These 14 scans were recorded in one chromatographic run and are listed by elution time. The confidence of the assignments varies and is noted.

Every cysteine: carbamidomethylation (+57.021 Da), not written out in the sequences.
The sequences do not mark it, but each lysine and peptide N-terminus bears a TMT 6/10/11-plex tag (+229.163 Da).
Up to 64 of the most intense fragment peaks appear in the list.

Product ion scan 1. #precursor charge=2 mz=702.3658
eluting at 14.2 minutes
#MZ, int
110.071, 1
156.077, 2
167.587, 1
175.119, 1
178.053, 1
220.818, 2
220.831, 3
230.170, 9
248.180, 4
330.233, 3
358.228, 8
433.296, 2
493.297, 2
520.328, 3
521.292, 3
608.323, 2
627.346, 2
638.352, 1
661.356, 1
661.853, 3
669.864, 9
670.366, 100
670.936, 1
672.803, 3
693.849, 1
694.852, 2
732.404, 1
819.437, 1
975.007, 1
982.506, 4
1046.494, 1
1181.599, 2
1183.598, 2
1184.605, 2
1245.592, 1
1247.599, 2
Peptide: QYSM[Oxidation]ESGK [highly likely, 90%]
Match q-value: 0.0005; Neutral mass: 1402.717 Da; Stretches of unproven order: M4-E5, G7-K8
Interpreted peaks:
- 230.170: tag ion
- 330.233: a1
- 358.228: b1
- 433.296: y2
- 493.297: a2
- 520.328: y3
- 521.292: b2
- 608.323: b3
- 670.366: parent-CH4SO(2+)
- 693.849: parent-NH3(2+)
- 732.404: y5-CH4SO
- 819.437: y6-CH4SO
- 982.506: y7-CH4SO
- 1046.494: y7

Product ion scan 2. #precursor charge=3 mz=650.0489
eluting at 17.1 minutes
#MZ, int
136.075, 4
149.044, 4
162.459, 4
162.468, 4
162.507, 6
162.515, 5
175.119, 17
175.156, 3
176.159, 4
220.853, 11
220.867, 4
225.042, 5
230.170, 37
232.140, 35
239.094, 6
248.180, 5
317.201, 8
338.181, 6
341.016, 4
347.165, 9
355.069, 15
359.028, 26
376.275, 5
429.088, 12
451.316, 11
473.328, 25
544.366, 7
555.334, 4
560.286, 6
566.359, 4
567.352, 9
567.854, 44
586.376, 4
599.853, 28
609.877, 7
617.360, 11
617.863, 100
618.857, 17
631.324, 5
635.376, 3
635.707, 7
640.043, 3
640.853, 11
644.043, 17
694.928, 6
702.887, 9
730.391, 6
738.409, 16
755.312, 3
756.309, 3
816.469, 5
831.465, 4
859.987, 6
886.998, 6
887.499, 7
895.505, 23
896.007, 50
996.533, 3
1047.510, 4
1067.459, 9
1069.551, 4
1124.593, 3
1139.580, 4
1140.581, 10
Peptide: SNEAVSTEKAPK [almost certain, 99%]
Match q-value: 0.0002; Neutral mass: 1947.125 Da; Stretches of unproven order: N2-E3, T7-E8
Interpreted peaks:
- 230.170: tag ion
- 317.201: b1
- 376.275: y1
- 451.316: y4(2+)
- 473.328: y2
- 544.366: y3
- 560.286: b3
- 566.359: y6(2+)
- 609.877: y7(2+)
- 631.324: b4
- 644.043: parent-H2O(3+)
- 694.928: y9(2+)
- 702.887: b9(2+)
- 730.391: b5
- 738.409: b10(2+)
- 816.469: y11(2+)
- 1047.510: b8

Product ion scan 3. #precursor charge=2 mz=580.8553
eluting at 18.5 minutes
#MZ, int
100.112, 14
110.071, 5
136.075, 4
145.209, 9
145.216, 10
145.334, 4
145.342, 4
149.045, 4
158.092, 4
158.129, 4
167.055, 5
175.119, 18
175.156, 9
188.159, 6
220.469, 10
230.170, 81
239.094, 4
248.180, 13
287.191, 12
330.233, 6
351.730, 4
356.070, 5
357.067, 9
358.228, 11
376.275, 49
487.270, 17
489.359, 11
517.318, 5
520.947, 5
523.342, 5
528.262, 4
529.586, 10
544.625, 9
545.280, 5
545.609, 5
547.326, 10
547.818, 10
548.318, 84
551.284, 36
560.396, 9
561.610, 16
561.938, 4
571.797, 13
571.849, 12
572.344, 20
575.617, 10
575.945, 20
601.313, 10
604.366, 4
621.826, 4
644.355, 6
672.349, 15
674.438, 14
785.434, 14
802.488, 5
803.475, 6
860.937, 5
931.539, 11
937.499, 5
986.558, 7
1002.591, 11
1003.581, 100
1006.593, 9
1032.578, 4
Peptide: GAENALK [almost certain, 99%]
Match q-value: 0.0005; Neutral mass: 1159.696 Da; Stretches of unproven order: none
Interpreted peaks:
- 230.170: tag ion
- 287.191: b1
- 330.233: a2
- 358.228: b2
- 376.275: y1
- 487.270: b3
- 489.359: y2
- 560.396: y3
- 571.849: parent-H2O(2+)
- 572.344: parent-NH3(2+)
- 601.313: b4
- 644.355: a5
- 672.349: b5
- 674.438: y4
- 785.434: b6
- 803.475: y5

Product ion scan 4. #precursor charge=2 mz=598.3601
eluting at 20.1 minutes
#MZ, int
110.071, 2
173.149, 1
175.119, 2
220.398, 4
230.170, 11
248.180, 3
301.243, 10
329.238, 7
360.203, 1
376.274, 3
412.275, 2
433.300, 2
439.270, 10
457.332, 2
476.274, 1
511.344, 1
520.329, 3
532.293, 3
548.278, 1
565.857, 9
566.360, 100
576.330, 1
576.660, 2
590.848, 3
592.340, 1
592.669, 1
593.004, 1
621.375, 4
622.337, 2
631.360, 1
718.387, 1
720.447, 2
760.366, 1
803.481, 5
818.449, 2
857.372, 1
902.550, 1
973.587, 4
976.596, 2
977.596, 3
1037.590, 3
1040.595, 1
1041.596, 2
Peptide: VM[Oxidation]VTSGK [highly likely, 90%]
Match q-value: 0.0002; Neutral mass: 1194.706 Da; Stretches of unproven order: none
Interpreted peaks:
- 230.170: tag ion
- 301.243: a1
- 329.238: b1
- 376.274: y1
- 412.275: b2-CH4SO
- 433.300: y2
- 476.274: b2
- 511.344: b3-CH4SO
- 520.329: y3
- 566.360: parent-CH4SO(2+)
- 621.375: y4
- 720.447: y5
- 803.481: y6-CH4SO

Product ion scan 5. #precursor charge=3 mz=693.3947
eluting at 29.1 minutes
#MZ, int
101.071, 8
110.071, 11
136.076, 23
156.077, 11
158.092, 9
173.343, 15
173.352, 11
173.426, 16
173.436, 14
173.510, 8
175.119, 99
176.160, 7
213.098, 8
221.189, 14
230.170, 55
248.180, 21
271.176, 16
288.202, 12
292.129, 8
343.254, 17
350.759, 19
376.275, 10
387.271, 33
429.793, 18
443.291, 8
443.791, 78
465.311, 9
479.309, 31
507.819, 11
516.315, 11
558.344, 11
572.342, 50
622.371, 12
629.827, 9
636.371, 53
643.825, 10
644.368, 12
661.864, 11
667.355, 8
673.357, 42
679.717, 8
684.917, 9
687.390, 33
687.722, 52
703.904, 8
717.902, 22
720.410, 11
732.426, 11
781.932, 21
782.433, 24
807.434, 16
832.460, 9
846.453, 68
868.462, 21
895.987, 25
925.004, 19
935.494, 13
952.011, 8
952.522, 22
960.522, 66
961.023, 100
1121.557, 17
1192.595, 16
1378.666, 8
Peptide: LKGEAGEQYQEVLR [almost certain, 99%]
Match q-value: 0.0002; Neutral mass: 2077.162 Da; Stretches of unproven order: G3-E4
Interpreted peaks:
- 101.071: imm(Q)
- 136.076: imm(Y)
- 158.092: y1-NH3
- 175.119: y1
- 230.170: tag ion
- 271.176: y2-NH3
- 288.202: y2
- 292.129: internal QY
- 343.254: b1
- 350.759: b2(2+)
- 387.271: y3
- 443.791: b4(2+)
- 479.309: b5(2+)
- 507.819: b6(2+)
- 516.315: y4
- 572.342: b7(2+)
- 636.371: b8(2+)
- 644.368: y5
- 687.390: parent-H2O(3+)
- 687.722: parent-NH3(3+)
- 717.902: b9(2+)
- 781.932: b10(2+)
- 782.433: b10(2+) isotope
- 807.434: y6
- 846.453: b11(2+)
- 868.462: y13(2+)
- 895.987: b12(2+)
- 935.494: y7
- 952.522: b13(2+)
- 1121.557: y9
- 1192.595: y10
- 1378.666: y12

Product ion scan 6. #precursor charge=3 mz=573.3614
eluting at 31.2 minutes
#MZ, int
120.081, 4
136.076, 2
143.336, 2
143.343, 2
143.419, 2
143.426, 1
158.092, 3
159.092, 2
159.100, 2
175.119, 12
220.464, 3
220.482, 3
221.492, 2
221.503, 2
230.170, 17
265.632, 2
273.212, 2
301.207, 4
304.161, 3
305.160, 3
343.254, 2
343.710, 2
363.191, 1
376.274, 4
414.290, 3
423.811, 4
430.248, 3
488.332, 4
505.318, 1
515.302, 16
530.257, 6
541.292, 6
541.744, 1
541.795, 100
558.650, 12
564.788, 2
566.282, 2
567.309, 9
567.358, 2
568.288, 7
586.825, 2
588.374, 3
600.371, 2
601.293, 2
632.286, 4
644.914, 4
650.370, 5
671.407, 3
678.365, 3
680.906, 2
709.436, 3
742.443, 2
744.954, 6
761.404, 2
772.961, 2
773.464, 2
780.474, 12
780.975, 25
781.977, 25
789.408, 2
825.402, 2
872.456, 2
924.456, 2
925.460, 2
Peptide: AELAEEIKK [highly likely, 90%]
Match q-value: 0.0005; Neutral mass: 1717.062 Da; Stretches of unproven order: A4-E5, I7-K8
Interpreted peaks:
- 230.170: tag ion
- 273.212: a1
- 301.207: b1
- 376.274: y1
- 423.811: y3(2+)
- 430.248: b2
- 488.332: y4(2+)
- 567.358: parent-H2O(3+)
- 588.374: y6(2+)
- 644.914: y7(2+)
- 709.436: y8(2+)
- 872.456: b6
Another precursor seems to contribute: GLDYM[Oxidation]FR (2+), giving y1 175.119, b3 515.302, y4 632.286, b4 678.365, b5 825.402

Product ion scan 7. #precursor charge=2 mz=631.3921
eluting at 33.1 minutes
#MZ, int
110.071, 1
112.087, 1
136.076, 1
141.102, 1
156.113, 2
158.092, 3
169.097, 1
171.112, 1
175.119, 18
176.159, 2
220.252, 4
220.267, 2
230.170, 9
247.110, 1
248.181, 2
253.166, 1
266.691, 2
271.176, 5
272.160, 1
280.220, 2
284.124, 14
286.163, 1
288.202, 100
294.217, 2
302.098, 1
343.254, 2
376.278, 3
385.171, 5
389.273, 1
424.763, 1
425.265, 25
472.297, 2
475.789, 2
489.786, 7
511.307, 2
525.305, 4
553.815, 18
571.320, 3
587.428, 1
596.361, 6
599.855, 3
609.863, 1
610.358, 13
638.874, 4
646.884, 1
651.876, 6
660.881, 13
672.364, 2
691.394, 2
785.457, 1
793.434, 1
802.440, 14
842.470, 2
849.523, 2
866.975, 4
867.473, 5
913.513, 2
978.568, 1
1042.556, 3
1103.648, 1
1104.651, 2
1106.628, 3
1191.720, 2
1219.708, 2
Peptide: LELAETK [more likely than not, 70%]
Neutral mass: 1260.770 Da
Interpreted peaks:
- 230.170: tag ion
- 343.254: b1
- 376.278: y1
- 472.297: b2
- 785.457: b5
Another precursor seems to contribute: KFDEAGITPADIR (3+), giving y1 175.119, y2 288.202, y5 571.320, y6 672.364, y8 842.470, b3 849.523, y9 913.513, b4 978.568, y10 1042.556, b6 1106.628, b7 1219.708

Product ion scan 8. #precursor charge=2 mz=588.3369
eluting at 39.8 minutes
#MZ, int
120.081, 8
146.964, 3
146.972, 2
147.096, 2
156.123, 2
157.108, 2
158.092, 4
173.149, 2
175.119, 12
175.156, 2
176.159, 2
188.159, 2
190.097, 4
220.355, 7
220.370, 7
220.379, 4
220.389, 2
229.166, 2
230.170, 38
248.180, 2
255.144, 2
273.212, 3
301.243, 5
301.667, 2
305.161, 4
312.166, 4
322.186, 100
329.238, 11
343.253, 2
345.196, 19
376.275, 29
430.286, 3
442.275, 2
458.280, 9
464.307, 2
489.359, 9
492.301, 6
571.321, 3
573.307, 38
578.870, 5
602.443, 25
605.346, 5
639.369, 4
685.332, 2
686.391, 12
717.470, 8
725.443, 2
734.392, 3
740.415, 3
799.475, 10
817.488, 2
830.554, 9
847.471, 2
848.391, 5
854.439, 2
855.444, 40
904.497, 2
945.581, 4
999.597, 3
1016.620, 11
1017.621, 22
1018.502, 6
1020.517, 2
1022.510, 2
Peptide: LFDEIGPR [highly likely, 90%]
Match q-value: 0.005; Neutral mass: 1174.659 Da; Stretches of unproven order: F2-D3
Interpreted peaks:
- 120.081: imm(F)
- 157.108: y1-H2O
- 158.092: y1-NH3
- 175.119: y1
- 230.170: tag ion
- 255.144: y2-NH3
- 312.166: y3-NH3
- 343.253: b1
- 442.275: y4
- 571.321: y5
- 605.346: b3
- 734.392: b4
- 847.471: b5
- 904.497: b6
Another precursor seems to contribute: VYFTDFR (2+), giving y2 322.186, b2 492.301, b3 639.369, y5 685.332, b4 740.415, y6 848.391, b5 855.444

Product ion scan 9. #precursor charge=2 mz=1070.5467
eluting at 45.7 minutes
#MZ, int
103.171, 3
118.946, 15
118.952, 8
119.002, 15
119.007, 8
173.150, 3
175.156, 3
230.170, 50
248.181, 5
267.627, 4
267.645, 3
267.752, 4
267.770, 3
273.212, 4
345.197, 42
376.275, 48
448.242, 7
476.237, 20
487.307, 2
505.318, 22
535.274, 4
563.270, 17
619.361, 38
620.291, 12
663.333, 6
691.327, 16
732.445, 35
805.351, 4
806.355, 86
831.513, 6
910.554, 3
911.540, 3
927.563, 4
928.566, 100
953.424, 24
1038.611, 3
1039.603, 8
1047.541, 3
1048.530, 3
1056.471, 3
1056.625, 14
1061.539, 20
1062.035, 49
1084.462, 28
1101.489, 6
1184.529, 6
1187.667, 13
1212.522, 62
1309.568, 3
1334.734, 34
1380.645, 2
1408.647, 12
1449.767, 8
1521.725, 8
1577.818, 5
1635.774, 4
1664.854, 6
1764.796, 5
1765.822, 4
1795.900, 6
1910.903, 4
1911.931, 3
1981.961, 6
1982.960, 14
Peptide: DMSGADFMQPVLNEK [almost certain, 99%]
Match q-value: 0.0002; Neutral mass: 2139.079 Da; Stretches of unproven order: none
Interpreted peaks:
- 230.170: tag ion
- 345.197: b1
- 376.275: y1
- 448.242: a2
- 476.237: b2
- 487.307: y2-H2O
- 505.318: y2
- 535.274: a3
- 563.270: b3
- 619.361: y3
- 620.291: b4
- 663.333: a5
- 691.327: b5
- 732.445: y4
- 806.355: b6
- 831.513: y5
- 910.554: y6-H2O
- 911.540: y6-NH3
- 928.566: y6
- 953.424: b7
- 1038.611: y7-H2O
- 1039.603: y7-NH3
- 1056.471: a8
- 1056.625: y7
- 1061.539: parent-H2O(2+)
- 1062.035: parent-NH3(2+)
- 1084.462: b8
- 1184.529: a9
- 1187.667: y8
- 1212.522: b9
- 1309.568: b10
- 1334.734: y9
- 1380.645: a11
- 1408.647: b11
- 1449.767: y10
- 1521.725: b12
- 1577.818: y12
- 1635.774: b13
- 1664.854: y13
- 1795.900: y14

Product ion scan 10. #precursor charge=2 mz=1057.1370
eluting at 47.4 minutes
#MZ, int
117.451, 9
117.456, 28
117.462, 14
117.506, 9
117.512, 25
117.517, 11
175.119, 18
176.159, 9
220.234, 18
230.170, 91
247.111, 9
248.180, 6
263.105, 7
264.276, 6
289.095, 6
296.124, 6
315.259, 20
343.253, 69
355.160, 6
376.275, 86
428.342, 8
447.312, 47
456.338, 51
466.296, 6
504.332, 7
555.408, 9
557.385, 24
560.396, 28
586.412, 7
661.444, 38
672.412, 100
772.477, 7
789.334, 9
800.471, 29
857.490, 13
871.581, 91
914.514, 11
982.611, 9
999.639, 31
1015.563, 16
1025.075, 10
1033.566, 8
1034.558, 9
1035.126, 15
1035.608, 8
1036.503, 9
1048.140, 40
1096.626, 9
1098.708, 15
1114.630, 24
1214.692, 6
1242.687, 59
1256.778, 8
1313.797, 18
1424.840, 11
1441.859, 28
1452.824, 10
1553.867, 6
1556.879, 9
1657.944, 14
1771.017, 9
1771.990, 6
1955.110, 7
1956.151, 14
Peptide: LLTDQGGTVQPITLAK [almost certain, 99%]
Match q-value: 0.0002; Neutral mass: 2112.259 Da; Stretches of unproven order: P11-I12
Interpreted peaks:
- 230.170: tag ion
- 315.259: a1
- 343.253: b1
- 376.275: y1
- 428.342: a2
- 447.312: y2
- 456.338: b2
- 557.385: b3
- 560.396: y3
- 661.444: y4
- 672.412: b4
- 772.477: a5
- 800.471: b5
- 857.490: b6
- 871.581: y6
- 914.514: b7
- 982.611: y7-NH3
- 999.639: y7
- 1015.563: b8
- 1096.626: b9-H2O
- 1098.708: y8
- 1114.630: b9
- 1214.692: a10
- 1242.687: b10
- 1256.778: y10
- 1313.797: y11
- 1424.840: y12-NH3
- 1441.859: y12
- 1452.824: b12
- 1553.867: b13
- 1556.879: y13
- 1657.944: y14
- 1771.017: y15

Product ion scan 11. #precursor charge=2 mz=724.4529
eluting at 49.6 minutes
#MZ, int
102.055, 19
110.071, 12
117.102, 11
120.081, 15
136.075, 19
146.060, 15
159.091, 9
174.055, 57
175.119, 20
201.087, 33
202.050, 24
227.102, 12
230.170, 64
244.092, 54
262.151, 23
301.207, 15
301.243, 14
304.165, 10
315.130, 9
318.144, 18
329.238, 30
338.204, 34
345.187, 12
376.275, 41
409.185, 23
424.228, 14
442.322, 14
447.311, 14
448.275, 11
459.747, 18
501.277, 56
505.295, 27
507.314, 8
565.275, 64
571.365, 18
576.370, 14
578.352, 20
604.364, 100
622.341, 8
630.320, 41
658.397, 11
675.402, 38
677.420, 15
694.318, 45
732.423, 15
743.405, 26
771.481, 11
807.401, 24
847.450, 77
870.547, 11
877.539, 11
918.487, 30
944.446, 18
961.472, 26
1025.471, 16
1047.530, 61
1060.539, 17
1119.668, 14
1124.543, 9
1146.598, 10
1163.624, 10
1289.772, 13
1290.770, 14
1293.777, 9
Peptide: VLESIVMAK [highly likely, 90%]
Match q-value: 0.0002; Neutral mass: 1446.891 Da; Stretches of unproven order: none
Interpreted peaks:
- 102.055: imm(E)
- 230.170: tag ion
- 301.243: a1
- 329.238: b1
- 376.275: y1
- 442.322: b2
- 447.311: y2
- 571.365: b3
- 578.352: y3
- 658.397: b4
- 677.420: y4
- 771.481: b5
- 870.547: b6
- 877.539: y6
- 1119.668: y8

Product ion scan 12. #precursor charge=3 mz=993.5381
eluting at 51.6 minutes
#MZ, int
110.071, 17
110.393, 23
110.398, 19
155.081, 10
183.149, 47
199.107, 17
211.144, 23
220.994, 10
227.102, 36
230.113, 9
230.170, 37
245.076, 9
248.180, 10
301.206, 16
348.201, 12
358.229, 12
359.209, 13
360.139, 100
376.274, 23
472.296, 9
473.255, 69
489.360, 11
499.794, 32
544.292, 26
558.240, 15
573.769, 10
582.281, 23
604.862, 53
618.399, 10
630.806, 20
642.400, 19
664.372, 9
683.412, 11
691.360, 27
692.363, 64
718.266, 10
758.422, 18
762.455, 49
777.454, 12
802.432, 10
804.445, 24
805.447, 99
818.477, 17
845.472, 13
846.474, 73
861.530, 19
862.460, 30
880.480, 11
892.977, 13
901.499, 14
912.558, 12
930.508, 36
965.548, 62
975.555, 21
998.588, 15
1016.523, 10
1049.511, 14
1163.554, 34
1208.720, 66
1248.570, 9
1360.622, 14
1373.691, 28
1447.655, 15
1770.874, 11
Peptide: EIGLCVDDNDSPIIPIHVGSELK [almost certain, 99%]
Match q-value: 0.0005; Neutral mass: 2977.592 Da; Stretches of unproven order: G3-L4, D8-D10, P12-I14, P15-I16, G19-S20
Interpreted peaks:
- 110.071: imm(H)
- 230.170: tag ion
- 348.201: internal PIH
- 359.209: b1
- 376.274: y1
- 472.296: b2
- 489.360: y2
- 499.794: y7(2+)
- 604.862: y9(2+)
- 618.399: y3
- 642.400: b4
- 762.455: y5
- 802.432: b5
- 861.530: y6
- 901.499: b6
- 998.588: y7
- 1016.523: b7
- 1208.720: y9
- 1360.622: b10
- 1447.655: b11
- 1770.874: b14

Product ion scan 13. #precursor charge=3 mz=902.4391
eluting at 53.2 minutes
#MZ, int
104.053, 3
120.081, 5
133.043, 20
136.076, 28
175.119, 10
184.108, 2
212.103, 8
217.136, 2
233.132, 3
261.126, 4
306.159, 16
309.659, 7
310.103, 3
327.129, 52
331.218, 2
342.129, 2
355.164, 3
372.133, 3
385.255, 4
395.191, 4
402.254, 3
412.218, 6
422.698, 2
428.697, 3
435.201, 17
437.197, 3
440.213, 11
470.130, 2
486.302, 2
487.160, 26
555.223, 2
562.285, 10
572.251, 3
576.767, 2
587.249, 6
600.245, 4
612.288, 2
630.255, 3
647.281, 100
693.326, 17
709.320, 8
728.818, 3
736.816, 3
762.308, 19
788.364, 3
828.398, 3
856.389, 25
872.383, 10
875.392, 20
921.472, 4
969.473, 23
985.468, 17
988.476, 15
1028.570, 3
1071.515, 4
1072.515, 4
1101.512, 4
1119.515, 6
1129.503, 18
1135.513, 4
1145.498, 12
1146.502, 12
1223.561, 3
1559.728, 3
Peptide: DEVYTADEAFFCGTAAELTPIR [highly likely, 90%]
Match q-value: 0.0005; Neutral mass: 2704.295 Da; Stretches of unproven order: D1-Y4, T5-A9, F10-C12, G13-L18, P20-I21
Interpreted peaks:
- 120.081: imm(F)
- 133.043: imm(C(cam))
- 136.076: imm(Y)
- 175.119: y1
- 385.255: y3
- 486.302: y4
- 985.468: y18(2+)
- 1028.570: y10
- 1223.561: b9
Another precursor seems to contribute: TACMYICPNDLM[Oxidation]ILDPDEMR (3+), giving y2 306.159, b2 402.254, y3 435.201, b3 562.285, y5 647.281, b4 693.326, y6 762.308, b5 856.389, y7 875.392, b6 969.473, y8 988.476, b7 1129.503, y9 1135.513

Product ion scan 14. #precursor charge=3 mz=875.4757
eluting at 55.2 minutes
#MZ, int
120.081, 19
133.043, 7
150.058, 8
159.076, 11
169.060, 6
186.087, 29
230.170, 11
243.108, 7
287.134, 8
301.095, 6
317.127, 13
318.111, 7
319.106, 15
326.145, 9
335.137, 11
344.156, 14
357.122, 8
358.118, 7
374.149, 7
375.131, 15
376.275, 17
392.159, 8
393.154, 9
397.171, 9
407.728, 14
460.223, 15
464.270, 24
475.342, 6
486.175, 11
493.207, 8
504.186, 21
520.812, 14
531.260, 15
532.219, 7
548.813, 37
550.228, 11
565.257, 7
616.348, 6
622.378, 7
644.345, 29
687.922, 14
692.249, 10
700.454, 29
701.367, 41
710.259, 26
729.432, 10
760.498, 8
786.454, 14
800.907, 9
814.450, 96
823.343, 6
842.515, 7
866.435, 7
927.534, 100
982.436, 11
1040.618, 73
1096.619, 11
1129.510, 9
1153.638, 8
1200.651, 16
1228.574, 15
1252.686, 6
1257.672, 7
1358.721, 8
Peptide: VTDALLQGEEVMSEATVM[Oxidation]VK [highly likely, 90%]
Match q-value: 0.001; Neutral mass: 2623.405 Da; Stretches of unproven order: V1-A4, Q7-V17
Interpreted peaks:
- 230.170: tag ion
- 376.275: y1
- 475.342: y2
- 616.348: b4
- 622.378: y3
- 729.432: b5
- 842.515: b6

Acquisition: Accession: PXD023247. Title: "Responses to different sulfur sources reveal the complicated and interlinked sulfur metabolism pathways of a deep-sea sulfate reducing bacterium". Taxonomy: Oceanidesulfovibrio marinus. Experimental condition: run type: fraction series; strain: CS1; material: cells. Digestion: trypsin. Fragmentation: HCD; instrument: Q Exactive Plus.